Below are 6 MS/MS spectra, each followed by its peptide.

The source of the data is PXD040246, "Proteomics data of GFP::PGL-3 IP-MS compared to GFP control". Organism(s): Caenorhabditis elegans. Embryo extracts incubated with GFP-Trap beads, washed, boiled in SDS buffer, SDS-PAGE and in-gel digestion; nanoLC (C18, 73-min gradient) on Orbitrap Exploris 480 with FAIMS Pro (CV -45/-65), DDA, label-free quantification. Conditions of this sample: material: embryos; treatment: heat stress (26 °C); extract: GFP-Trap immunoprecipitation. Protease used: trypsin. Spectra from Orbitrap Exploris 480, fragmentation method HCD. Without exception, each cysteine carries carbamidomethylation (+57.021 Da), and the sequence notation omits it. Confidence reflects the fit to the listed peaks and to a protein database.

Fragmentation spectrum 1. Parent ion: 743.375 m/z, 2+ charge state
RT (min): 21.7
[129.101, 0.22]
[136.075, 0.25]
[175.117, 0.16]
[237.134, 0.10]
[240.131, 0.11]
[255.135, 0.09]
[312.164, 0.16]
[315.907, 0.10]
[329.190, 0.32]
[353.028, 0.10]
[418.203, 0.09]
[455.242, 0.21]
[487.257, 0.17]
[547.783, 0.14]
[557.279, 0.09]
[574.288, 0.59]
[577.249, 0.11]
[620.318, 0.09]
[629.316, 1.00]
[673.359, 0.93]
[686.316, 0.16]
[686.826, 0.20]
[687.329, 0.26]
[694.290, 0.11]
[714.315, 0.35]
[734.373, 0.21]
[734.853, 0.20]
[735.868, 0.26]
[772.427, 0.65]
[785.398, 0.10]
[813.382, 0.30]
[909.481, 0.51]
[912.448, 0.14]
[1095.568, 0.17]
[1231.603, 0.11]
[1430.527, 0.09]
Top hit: LDYGQHVVSGTPGR - high, 99%
Modified residues: none | Matched intensity: 77% | Backbone bonds with an ion: 10 of 13
Assignments:
m/z 629.316: y12²⁺
m/z 673.359: y7
m/z 772.427: y8
m/z 574.288: y6
m/z 909.481: y9
m/z 714.315: b6
m/z 329.190: y3
m/z 813.382: b7
m/z 687.329: y13²⁺ isotope
m/z 136.075: imm Y
m/z 455.242: y9²⁺
m/z 734.853: precursor-NH3²⁺
m/z 686.826: y13²⁺
m/z 487.257: y5
m/z 312.164: y3-NH3
m/z 175.117: y1
m/z 686.316: a6
m/z 912.448: b8
m/z 547.783: y11²⁺
m/z 237.134: int. HV

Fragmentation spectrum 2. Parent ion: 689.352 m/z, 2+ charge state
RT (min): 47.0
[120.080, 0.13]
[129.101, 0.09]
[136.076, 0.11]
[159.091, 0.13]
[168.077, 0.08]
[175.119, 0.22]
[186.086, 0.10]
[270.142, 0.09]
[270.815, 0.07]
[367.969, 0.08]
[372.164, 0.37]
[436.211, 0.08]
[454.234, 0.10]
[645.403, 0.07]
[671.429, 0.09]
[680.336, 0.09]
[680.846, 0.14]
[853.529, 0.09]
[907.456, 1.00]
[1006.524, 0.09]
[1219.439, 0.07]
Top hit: QGWVPQVFSSSR - fairly high, 90%
Modified residues: none | Matched intensity: 72% | Backbone bonds with an ion: 5 of 11 | Species: Caenorhabditis elegans
Assignments:
m/z 907.456: y8
m/z 372.164: b3
m/z 175.119: y1
m/z 159.091: imm W
m/z 120.080: imm F
m/z 186.086: b2
m/z 454.234: y8²⁺
m/z 1006.524: y9
m/z 680.336: precursor-H2O²⁺
m/z 436.211: y4
m/z 168.077: b2-H2O

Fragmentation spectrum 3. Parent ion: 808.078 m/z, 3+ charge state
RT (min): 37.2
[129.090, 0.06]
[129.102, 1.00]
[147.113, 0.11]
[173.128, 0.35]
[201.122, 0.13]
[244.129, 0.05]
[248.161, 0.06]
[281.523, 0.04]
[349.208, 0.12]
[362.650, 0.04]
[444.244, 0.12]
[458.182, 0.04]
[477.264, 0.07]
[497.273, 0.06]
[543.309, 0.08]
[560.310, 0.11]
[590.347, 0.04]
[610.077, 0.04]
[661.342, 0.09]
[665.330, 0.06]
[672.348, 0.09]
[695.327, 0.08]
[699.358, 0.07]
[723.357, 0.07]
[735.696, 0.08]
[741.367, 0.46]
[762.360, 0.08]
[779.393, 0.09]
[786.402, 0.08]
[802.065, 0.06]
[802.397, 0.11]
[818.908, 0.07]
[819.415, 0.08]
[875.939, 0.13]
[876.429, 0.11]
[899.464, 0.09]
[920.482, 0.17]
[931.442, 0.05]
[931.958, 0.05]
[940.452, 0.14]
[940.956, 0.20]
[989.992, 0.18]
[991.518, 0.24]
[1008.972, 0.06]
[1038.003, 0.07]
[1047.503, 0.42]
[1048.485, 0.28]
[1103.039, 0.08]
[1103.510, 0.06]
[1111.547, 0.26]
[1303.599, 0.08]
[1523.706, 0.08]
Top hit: SLKDVENLSDSDKAGCLLQTTK - high, 99%
Modified residues: only the fixed ones | Matched intensity: 78% | Backbone bonds with an ion: 16 of 21 | Species: Caenorhabditis elegans
Assignments:
m/z 129.102: y1-H2O
m/z 741.367: y20³⁺
m/z 1047.503: y19²⁺
m/z 173.128: a2
m/z 1111.547: y20²⁺
m/z 991.518: y9
m/z 940.956: y17²⁺ isotope
m/z 989.992: y18²⁺
m/z 920.482: y8
m/z 940.452: y17²⁺
m/z 875.939: y16²⁺
m/z 201.122: b2
m/z 349.208: y3
m/z 444.244: b4
m/z 147.113: y1
m/z 802.397: precursor-NH3³⁺
m/z 560.310: y10²⁺
m/z 672.348: b6
m/z 661.342: y12²⁺
m/z 762.360: y14²⁺
m/z 1103.039: y20-NH3²⁺
m/z 819.415: y15²⁺ isotope
m/z 543.309: b5
m/z 1303.599: b12
m/z 786.402: b7
m/z 818.908: y15²⁺
m/z 477.264: y4
m/z 802.065: precursor-H2O³⁺
m/z 248.161: y2
m/z 931.442: y17-H2O²⁺
m/z 244.129: int. KD
m/z 590.347: y5

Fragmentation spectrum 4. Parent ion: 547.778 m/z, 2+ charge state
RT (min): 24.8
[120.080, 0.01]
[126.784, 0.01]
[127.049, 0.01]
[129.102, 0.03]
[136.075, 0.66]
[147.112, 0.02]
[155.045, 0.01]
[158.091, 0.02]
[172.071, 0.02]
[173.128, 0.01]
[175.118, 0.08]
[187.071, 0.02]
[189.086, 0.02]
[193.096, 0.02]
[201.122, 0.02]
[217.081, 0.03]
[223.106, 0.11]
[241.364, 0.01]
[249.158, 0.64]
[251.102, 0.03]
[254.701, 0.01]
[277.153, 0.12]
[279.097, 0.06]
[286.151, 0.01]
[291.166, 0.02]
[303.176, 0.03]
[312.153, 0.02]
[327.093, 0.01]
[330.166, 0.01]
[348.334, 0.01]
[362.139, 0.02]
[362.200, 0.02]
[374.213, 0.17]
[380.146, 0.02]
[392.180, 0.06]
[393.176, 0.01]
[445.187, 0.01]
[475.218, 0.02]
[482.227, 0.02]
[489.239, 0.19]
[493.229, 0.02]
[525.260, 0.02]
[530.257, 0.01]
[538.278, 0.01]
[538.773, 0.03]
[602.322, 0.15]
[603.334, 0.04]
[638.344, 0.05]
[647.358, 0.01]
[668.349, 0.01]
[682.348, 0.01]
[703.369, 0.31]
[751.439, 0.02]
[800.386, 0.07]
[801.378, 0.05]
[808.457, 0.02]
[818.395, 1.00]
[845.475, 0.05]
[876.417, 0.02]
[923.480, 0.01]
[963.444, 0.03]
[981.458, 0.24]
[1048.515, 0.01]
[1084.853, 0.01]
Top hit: GNDGILYAGSK - high, 99%
Modified residues: none | Matched intensity: 19% | Backbone bonds with an ion: 8 of 10 | Species: Caenorhabditis elegans
Assignments:
m/z 136.075: imm Y
m/z 638.344: y6
m/z 538.773: precursor-H2O²⁺
m/z 129.102: y1-H2O
m/z 362.200: y4
m/z 172.071: b2
m/z 147.112: y1
m/z 291.166: y3
m/z 751.439: y7
m/z 525.260: y5
m/z 808.457: y8
m/z 923.480: y9
m/z 327.093: b4-NH3
m/z 155.045: b2-NH3

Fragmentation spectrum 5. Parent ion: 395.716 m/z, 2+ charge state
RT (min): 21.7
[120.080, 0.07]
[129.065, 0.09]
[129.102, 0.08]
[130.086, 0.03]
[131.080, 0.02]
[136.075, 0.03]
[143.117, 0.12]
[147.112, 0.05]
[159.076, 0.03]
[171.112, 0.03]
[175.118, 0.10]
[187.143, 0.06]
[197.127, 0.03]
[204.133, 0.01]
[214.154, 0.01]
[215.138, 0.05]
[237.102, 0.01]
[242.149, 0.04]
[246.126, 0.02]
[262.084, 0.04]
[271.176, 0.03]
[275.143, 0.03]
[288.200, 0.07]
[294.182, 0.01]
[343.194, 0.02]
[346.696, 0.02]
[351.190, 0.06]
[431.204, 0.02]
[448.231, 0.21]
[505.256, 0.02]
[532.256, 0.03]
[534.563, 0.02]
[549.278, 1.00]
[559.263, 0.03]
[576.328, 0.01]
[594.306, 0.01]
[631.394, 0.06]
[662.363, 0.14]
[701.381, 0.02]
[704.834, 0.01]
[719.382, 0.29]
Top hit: AGITCLR - high, 99%
Modified residues: only the fixed ones | Matched intensity: 81% | Backbone bonds with an ion: 6 of 6 | Species: Caenorhabditis elegans
Assignments:
m/z 549.278: y4
m/z 719.382: y6
m/z 448.231: y3
m/z 662.363: y5
m/z 143.117: int. GI-CO
m/z 175.118: y1
m/z 129.065: b2
m/z 288.200: y2
m/z 187.143: int. IT-CO
m/z 351.190: y6-H2O²⁺
m/z 215.138: int. IT
m/z 262.084: int. TC
m/z 242.149: b3
m/z 532.256: y4-NH3
m/z 271.176: y2-NH3
m/z 171.112: int. GI
m/z 275.143: y4²⁺
m/z 197.127: int. IT-H2O
m/z 431.204: y3-NH3
m/z 343.194: b4
m/z 214.154: a3

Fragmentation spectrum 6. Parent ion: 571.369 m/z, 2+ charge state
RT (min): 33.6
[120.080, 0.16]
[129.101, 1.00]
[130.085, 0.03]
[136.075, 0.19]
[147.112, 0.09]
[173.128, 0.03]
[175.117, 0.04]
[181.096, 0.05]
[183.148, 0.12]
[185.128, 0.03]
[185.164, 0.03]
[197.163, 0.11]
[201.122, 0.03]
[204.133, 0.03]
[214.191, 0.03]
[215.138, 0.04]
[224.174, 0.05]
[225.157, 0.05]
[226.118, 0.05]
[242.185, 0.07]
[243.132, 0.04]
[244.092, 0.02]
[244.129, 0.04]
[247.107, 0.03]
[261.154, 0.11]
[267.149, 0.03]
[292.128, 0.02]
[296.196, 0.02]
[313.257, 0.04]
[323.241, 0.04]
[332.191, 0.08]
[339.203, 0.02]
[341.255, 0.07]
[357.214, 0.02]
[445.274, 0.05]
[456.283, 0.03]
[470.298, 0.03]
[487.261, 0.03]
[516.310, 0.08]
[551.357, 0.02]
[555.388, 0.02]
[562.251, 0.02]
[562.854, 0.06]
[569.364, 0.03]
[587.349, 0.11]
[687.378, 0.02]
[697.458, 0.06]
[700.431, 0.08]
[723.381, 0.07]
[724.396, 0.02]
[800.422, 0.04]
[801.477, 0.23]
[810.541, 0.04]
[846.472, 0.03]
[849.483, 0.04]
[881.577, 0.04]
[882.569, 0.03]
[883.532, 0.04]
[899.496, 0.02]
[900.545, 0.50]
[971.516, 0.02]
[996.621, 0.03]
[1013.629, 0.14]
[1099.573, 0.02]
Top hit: KIVTLAALANK - high, 99%
Modified residues: none | Matched intensity: 68% | Backbone bonds with an ion: 10 of 10 | Species: Caenorhabditis elegans
Assignments:
m/z 129.101: y1-H2O
m/z 900.545: y9
m/z 801.477: y8
m/z 1013.629: y10
m/z 587.349: y6
m/z 261.154: y2
m/z 147.112: y1
m/z 332.191: y3
m/z 700.431: y7
m/z 516.310: y5
m/z 242.185: b2
m/z 341.255: b3
m/z 697.458: b7
m/z 562.854: precursor-NH3²⁺
m/z 445.274: y4
m/z 225.157: b2-NH3
m/z 224.174: b2-H2O
m/z 215.138: int. TL
m/z 881.577: b9
m/z 323.241: b3-H2O
m/z 244.129: y2-NH3
m/z 810.541: b8
m/z 313.257: a3
m/z 214.191: a2
m/z 130.085: y1-NH3
m/z 201.122: int. VT
m/z 173.128: int. VT-CO
m/z 185.128: int. LA
m/z 555.388: b5
m/z 357.214: int. TLAA